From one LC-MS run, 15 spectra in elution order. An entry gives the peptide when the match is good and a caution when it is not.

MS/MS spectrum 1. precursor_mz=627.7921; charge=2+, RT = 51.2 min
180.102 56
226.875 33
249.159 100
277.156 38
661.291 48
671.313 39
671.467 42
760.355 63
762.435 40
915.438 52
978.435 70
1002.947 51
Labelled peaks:
661.291 → y5
760.355 → y6
978.435 → y8
277.156 → b2
249.159 → a2
Candidates, best first:
1. LYAM[+15.9949]VQENDR	90%
Elemental formula: C52H83N15O19S | Taxon: Chlorobaculum tepidum | Order taken from the database: L1-Y2, A3-M4, Q6-R10

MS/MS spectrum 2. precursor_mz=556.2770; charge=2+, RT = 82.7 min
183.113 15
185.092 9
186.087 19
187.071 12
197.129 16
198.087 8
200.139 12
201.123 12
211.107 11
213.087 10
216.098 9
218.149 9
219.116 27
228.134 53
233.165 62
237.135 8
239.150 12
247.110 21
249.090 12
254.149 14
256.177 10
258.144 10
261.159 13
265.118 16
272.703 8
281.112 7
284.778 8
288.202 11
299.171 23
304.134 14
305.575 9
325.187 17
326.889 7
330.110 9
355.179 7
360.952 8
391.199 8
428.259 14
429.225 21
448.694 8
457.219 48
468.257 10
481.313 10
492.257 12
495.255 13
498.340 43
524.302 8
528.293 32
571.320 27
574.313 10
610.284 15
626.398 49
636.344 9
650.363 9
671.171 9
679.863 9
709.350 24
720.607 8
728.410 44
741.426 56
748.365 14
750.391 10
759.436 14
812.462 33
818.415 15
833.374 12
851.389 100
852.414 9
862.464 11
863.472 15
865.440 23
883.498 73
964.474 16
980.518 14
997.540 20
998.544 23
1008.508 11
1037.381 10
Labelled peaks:
610.284 → y6
709.350 → y7
355.179 → y7^2+
865.440 → y9
247.110 → b2
304.134 → b3
183.113 → b2-CH4SO
219.116 → a2
Candidates, best first:
1. M[+15.9949]VGVVGSDFGK	90%
Elemental formula: C48H78N12O16S | Taxon: Chlorobaculum tepidum | Order taken from the database: M1-V2, G6-K11
Further peaks fit a co-eluting peptide: INAADQPLLR, 2+, precursor 555.82. Ions: b2 228.134, y2 288.202, b3 299.171, y4 498.340, y5 626.398, y6 741.426, y7 812.462, y8 883.498, y9 997.540

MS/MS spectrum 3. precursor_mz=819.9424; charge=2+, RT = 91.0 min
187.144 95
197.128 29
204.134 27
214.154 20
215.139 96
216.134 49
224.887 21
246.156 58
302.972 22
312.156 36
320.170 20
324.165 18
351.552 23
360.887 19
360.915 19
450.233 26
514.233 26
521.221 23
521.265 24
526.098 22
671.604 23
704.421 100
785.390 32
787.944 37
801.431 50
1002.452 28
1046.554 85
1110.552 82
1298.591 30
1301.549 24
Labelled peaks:
204.134 → y2
514.233 → y4
785.390 → y7
1110.552 → y10
215.139 → b2
450.233 → y4-CH4SO
1046.554 → y10-CH4SO
197.128 → b2-H2O
187.144 → a2
787.944 → prec-CH4SO^2+
Candidates, best first:
1. TLVSKPEVGTIYM[+15.9949]GK	90%
Elemental formula: C73H123N17O23S | Taxon: Chlorobaculum tepidum | Order taken from the database: T1-L2, V3-K5, P6-V8, G9-I11, Y12-M13, G14-K15

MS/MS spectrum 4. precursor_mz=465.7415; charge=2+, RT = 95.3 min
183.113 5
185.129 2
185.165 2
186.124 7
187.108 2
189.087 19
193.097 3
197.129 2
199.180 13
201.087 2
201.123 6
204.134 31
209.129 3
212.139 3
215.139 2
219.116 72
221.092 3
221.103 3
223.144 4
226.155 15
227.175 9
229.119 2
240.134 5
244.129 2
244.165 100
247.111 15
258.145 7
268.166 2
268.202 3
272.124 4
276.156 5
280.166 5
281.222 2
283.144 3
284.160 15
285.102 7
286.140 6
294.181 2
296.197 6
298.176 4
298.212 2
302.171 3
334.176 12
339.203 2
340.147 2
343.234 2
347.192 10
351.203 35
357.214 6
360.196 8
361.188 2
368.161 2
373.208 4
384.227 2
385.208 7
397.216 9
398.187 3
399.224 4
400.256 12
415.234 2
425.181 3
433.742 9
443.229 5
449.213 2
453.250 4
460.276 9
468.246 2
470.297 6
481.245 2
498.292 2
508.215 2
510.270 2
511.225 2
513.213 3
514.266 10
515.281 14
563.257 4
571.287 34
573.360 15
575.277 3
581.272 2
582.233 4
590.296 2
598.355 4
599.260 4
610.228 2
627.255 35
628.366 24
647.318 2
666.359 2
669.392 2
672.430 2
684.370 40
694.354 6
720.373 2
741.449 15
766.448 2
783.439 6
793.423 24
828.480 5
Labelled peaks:
204.134 → y2
351.203 → y3
514.266 → y4
571.287 → y5
684.370 → y6
783.439 → y7
247.111 → b2
360.196 → b3
186.124 → y2-H2O
187.108 → y2-NH3
334.176 → y3-NH3
183.113 → b2-CH4SO
296.197 → b3-CH4SO
720.373 → b7-CH4SO
219.116 → a2
433.742 → prec-CH4SO^2+
368.161 → GYF internal
425.181 → GYFG internal
481.245 → LGYF internal
Candidates, best first:
1. M[+15.9949]VLGYFGK	99%
Elemental formula: C44H67N9O11S | Taxon: Chlorobaculum tepidum | Order taken from the database: G7-K8
Further peaks fit a co-eluting peptide: TSLLDGVPK, 2+, precursor 465.27. Ions: b2 189.087, y2 244.165, b3 302.171, y3 343.234, y4 400.256, y5 515.281, y6 628.366, y7 741.449, y8 828.480

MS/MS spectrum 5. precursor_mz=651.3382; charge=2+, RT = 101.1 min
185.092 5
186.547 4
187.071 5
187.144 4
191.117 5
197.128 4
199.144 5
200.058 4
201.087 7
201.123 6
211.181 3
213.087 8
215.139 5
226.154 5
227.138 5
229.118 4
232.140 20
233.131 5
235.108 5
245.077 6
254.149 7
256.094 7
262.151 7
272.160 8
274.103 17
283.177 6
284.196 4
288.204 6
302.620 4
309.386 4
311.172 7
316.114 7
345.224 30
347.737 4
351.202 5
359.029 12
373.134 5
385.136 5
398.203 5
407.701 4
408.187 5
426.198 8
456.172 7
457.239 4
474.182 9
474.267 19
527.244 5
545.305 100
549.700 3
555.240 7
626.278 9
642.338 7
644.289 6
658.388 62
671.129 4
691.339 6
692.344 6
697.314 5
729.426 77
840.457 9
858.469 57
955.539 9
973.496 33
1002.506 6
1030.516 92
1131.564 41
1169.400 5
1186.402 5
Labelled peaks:
232.140 → y2
345.224 → y3
474.267 → y4
545.305 → y5
658.388 → y6
729.426 → y7
858.469 → y8
973.496 → y9
1030.516 → y10
1131.564 → y11
272.160 → b3
644.289 → b7
457.239 → y4-NH3
840.457 → y8-H2O
254.149 → b3-H2O
311.172 → b4-H2O
426.198 → b5-H2O
555.240 → b6-H2O
626.278 → b7-H2O
642.338 → prec-H2O^2+
187.144 → LT-CO internal
197.128 → LT-H2O internal
201.087 → EA internal
215.139 → LT internal
245.077 → DE internal
256.094 → TGD-H2O internal
274.103 → TGD internal
316.114 → DEA internal
373.134 → GDEA internal
Candidates, best first:
1. GLTGDEAIAEIGR	99%
Elemental formula: C54H92N16O21 | Taxon: Chlorobaculum tepidum | Order taken from the database: G1-L2, G12-R13

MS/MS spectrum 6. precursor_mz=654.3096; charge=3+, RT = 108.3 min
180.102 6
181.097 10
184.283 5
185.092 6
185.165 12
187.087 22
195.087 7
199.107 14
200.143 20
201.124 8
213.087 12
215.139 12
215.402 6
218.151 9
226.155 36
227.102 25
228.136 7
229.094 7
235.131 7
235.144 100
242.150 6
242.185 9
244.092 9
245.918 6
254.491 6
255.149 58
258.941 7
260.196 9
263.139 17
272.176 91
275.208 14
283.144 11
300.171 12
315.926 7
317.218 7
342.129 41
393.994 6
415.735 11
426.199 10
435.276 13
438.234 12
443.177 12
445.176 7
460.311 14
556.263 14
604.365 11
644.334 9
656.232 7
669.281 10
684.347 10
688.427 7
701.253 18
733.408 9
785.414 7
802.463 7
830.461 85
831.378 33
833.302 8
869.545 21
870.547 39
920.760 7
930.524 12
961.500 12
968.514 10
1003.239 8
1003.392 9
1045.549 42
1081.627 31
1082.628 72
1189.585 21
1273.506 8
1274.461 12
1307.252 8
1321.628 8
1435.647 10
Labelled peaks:
275.208 → y2
604.365 → y5
733.408 → y6
830.461 → y7
415.735 → y7^2+
961.500 → y8
1189.585 → y11
1435.647 → y13
831.378 → y15^2+
300.171 → b2
272.176 → a2
229.094 → GGN internal
342.129 → PED internal
443.177 → PESE internal
445.176 → MPES internal
556.263 → PESEI internal
Candidates, best first:
1. WLPEDMGGNMPESEIKK	99%
Elemental formula: C85H133N21O28S2 | Taxon: Chlorobaculum tepidum | Order taken from the database: W1-L2, P3-E4, D5-M6, G7-N9, S13-I15

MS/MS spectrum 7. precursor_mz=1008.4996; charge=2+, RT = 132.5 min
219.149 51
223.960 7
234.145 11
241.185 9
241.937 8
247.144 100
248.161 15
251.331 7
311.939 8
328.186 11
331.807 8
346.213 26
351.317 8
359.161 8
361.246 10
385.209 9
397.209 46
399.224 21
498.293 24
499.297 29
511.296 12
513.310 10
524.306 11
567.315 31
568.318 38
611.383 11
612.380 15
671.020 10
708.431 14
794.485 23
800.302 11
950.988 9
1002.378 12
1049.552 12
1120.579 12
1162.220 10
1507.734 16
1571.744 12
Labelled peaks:
248.161 → y2
361.246 → y3
524.306 → y4
708.431 → y6
1571.744 → y15
247.144 → b2
346.213 → b3
1049.552 → y9-CH4SO
1507.734 → y15-CH4SO
219.149 → a2
Candidates, best first:
1. VFVVGGGDTAM[+15.9949]EEALYLTK	90%
Elemental formula: C90H142N20O30S | Taxon: Chlorobaculum tepidum | Order taken from the database: V1-F2, G5-E13, A14-L15, T18-K19

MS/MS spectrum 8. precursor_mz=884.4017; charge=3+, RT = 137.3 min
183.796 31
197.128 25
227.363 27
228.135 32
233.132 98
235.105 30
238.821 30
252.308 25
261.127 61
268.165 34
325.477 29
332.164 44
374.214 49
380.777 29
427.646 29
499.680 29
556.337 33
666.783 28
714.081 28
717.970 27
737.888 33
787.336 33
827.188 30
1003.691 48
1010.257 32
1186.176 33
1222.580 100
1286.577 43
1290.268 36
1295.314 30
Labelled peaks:
374.214 → y3
1286.577 → y11
261.127 → b2
332.164 → b3
1222.580 → y11-CH4SO
197.128 → b2-CH4SO
268.165 → b3-CH4SO
233.132 → a2
228.135 → AGV internal
Candidates, best first:
1. M[+15.9949]LAGVFEGIGNEMPSHLSM[+15.9949]EDQAR	60%
2. something unlisted	40%

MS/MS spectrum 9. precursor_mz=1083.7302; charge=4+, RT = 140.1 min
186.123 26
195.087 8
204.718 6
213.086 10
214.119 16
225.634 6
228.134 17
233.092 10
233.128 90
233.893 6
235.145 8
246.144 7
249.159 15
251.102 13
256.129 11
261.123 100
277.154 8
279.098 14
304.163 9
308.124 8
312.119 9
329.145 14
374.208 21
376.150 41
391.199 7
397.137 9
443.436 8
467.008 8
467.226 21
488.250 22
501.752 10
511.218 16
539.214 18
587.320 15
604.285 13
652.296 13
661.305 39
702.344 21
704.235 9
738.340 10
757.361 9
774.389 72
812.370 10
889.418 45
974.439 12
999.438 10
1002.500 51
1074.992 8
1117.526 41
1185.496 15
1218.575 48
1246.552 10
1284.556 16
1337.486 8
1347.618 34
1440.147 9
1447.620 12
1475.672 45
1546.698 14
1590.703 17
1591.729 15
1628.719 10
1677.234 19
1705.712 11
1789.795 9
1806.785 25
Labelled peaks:
304.163 → y2
467.226 → y3
604.285 → y4
661.305 → y5
774.389 → y6
889.418 → y7
1002.500 → y8
501.752 → y8^2+
1117.526 → y9
1218.575 → y10
1347.618 → y11
1475.672 → y13
738.340 → y13^2+
1590.703 → y14
1806.785 → y16
1440.147 → y25^2+
279.098 → b2
376.150 → b3
539.214 → b4
652.296 → b5
757.361 → y6-NH3
251.102 → a2
511.218 → a4
186.123 → NV-CO internal
195.087 → HG internal
213.086 → DP internal
214.119 → NV internal
228.134 → IN internal
233.128 → PY-CO internal
249.159 → YI-CO internal
256.129 → PGT internal
261.123 → PY internal
277.154 → YI internal
329.145 → NVD internal
374.208 → PYI internal
391.199 → YIN internal
488.250 → PYIN internal
587.320 → PYINV internal
702.344 → PYINVD internal
Candidates, best first:
1. YDPYINVDPGTMSPYQHGEVYVTDDGAETDLDLGHYER	99%
Elemental formula: C190H271N47O68S | Taxon: Chlorobaculum tepidum | Order taken from the database: Y1-D2, N6-S13, P14-V22, T23-D24, G26-A27, E37-R38

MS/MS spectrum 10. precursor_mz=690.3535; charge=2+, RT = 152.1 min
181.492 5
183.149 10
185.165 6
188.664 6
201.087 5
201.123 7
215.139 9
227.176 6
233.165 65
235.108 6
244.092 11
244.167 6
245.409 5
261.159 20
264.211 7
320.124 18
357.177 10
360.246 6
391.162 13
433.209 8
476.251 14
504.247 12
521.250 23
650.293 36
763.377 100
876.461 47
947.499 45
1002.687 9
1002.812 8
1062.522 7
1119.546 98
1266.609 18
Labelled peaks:
521.250 → y4
650.293 → y5
763.377 → y6
876.461 → y7
947.499 → y8
1062.522 → y9
1119.546 → y10
1266.609 → y11
261.159 → b2
433.209 → b4
504.247 → b5
233.165 → a2
476.251 → a5
227.176 → II internal
244.092 → GDA internal
320.124 → FGD internal
357.177 → GDAI internal
391.162 → FGDA internal
Candidates, best first:
1. LFGDAIIESMQR	99%
Elemental formula: C60H98N16O19S | Taxon: Chlorobaculum tepidum | Order taken from the database: S9-R12

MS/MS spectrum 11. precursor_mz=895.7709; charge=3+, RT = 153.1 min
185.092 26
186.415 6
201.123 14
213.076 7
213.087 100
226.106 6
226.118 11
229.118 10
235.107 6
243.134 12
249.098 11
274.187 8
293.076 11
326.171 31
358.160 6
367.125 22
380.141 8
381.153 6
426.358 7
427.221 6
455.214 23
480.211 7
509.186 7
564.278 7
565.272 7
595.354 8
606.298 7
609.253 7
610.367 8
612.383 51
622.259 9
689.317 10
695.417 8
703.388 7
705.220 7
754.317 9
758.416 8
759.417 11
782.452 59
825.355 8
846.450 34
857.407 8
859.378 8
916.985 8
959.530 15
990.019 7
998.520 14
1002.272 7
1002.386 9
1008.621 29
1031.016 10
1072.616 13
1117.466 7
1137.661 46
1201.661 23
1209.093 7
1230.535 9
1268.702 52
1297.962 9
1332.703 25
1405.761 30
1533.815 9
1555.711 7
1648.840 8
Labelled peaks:
274.187 → y2
612.383 → y5
759.417 → y6
846.450 → y7
959.530 → y8
1072.616 → y9
1201.661 → y10
1332.703 → y11
1209.093 → y20^2+
595.354 → y5-NH3
695.417 → y6-CH4SO
782.452 → y7-CH4SO
1008.621 → y9-CH4SO
1137.661 → y10-CH4SO
1268.702 → y11-CH4SO
1405.761 → y12-CH4SO
1533.815 → y13-CH4SO
1648.840 → y14-CH4SO
367.125 → b4-NH3
480.211 → b5-NH3
609.253 → b6-NH3
326.171 → PDL internal
358.160 → DLE internal
381.153 → DQH internal
455.214 → PDLE internal
689.317 → PDLEYA internal
Candidates, best first:
1. GNPDLEYALDQHMELISM[+15.9949]PQLVR	90%
Elemental formula: C116H185N31O38S2 | Taxon: Chlorobaculum tepidum | Order taken from the database: G1-P3, D4-H12, P19-L21, V22-R23

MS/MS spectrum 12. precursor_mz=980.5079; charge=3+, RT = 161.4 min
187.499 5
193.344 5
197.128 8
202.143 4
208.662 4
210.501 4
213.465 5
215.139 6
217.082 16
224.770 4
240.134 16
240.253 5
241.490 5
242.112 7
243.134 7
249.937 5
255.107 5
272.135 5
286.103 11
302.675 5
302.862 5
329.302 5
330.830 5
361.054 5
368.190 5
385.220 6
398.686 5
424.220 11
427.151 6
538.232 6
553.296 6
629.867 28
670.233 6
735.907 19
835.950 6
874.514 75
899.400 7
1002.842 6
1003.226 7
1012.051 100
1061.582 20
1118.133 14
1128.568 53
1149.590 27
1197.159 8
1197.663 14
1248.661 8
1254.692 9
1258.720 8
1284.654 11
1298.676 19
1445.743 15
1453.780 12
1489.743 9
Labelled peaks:
874.514 → y7
1258.720 → y10
629.867 → y10^2+
735.907 → y12^2+
835.950 → y14^2+
1012.051 → y18^2+
1061.582 → y19^2+
1118.133 → y20^2+
1197.159 → y22^2+
217.082 → b2
272.135 → y2-NH3
1453.780 → y12-NH3
286.103 → b3-H2O
899.400 → b9-H2O
197.128 → VP internal
215.139 → TL internal
240.134 → PAA internal
385.220 → DLR internal
553.296 → PAAIAE internal
1197.663 → y22^2+ isotope
Candidates, best first:
1. TDSENGTLVPAAIAEPDLRDPLLYVNR	90%
Elemental formula: C128H207N35O44 | Taxon: Chlorobaculum tepidum | Order taken from the database: T1-D2, S3-N5, G6-T7, P10-I13, A14-E15, P16-D17, L18-D20, P21-R27

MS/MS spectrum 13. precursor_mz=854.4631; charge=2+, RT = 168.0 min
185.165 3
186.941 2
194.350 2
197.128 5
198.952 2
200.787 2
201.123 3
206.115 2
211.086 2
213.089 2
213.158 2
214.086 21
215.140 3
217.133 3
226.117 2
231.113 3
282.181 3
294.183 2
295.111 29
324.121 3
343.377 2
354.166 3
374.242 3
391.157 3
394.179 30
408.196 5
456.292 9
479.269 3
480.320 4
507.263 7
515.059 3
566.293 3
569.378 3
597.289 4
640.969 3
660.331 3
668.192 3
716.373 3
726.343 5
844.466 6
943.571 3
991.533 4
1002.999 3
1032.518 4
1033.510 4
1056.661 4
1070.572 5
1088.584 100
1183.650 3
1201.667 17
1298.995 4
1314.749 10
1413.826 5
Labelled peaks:
844.466 → y9
991.533 → y10
1088.584 → y11
1201.667 → y12
1314.749 → y13
1413.826 → y14
295.111 → b2
394.179 → b3
507.263 → b4
1070.572 → y11-H2O
1183.650 → y12-H2O
231.113 → b2-CH4SO
479.269 → a4
185.165 → VL-CO internal
213.158 → VL internal
Candidates, best first:
1. FM[+15.9949]VLLPFGGGQIAVSR	90%
Elemental formula: C79H126N20O20S | Taxon: Chlorobaculum tepidum | Order taken from the database: F1-M2, G8-R16

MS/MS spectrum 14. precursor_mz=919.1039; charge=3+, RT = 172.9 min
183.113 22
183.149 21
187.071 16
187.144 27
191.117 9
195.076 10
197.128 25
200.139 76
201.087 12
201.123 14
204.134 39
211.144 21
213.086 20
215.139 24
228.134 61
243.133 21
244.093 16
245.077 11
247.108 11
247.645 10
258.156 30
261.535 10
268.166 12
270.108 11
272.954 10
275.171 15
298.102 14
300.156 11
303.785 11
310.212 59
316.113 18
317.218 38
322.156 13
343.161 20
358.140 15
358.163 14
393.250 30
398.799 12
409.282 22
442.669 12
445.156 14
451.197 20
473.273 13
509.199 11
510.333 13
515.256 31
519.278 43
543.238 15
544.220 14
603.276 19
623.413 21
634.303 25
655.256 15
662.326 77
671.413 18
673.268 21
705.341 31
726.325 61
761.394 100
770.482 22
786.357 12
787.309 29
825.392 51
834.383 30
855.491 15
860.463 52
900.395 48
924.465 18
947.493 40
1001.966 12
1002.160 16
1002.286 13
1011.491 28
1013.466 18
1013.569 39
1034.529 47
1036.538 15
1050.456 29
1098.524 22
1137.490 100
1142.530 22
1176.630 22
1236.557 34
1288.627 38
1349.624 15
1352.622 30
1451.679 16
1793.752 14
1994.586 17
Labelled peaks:
322.156 → y2
451.197 → y3
726.325 → y5
825.392 → y6
924.465 → y7
1011.491 → y8
1098.524 → y9
197.128 → b2
310.212 → b3
409.282 → b4
510.333 → b5
623.413 → b6
770.482 → b7
1013.569 → b9
1176.630 → b10
258.156 → y2-CH4SO
515.256 → y4-CH4SO
662.326 → y5-CH4SO
761.394 → y6-CH4SO
860.463 → y7-CH4SO
947.493 → y8-CH4SO
1034.529 → y9-CH4SO
1352.622 → y13-CH4SO
Candidates, best first:
1. VPLVTLFNEYYGGGM[+15.9949]SSVVFQEM[+15.9949]R	99%
Elemental formula: C124H187N29O38S2 | Taxon: Chlorobaculum tepidum | Order taken from the database: V1-P2, N8-E9, Y11-M15, F20-Q21, M23-R24
Further peaks fit a co-eluting peptide: NLDAEDEIIEYTLVSSEEADSDLGK, 3+, precursor 919.09. Ions: y2 204.134, b2 228.134, y3 317.218, b3 343.161, y5 519.278, b5 543.238, y6 634.303, y7 705.341, b7 787.309, y8 834.383, b8 900.395, y10 1050.456, y11 1137.490, b10 1142.530, y12 1236.557

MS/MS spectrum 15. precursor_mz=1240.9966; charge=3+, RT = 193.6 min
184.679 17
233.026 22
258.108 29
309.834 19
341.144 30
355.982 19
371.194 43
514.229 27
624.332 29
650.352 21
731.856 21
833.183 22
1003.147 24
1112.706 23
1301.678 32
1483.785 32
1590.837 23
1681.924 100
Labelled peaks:
1301.678 → y13
1681.924 → y17
1483.785 → y30^2+
1590.837 → y32^2+
371.194 → b4
624.332 → b7-H2O
258.108 → GEA internal
341.144 → PEN internal
Candidates, best first:
1. LGEAVATIPENLAGIAGSLFDPLGINVGDLSDRGAVAK	60%
2. something unlisted	40%

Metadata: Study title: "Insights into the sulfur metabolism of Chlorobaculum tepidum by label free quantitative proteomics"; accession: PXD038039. Biological source: Chlorobaculum tepidum TLS. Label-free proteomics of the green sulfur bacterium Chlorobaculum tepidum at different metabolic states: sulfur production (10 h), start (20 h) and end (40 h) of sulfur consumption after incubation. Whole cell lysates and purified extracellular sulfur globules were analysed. Experimental condition: material: whole cell lysate; time: 40 hours post incubation. The proteins underwent trypsin digestion. Note that fragmentation was by HCD.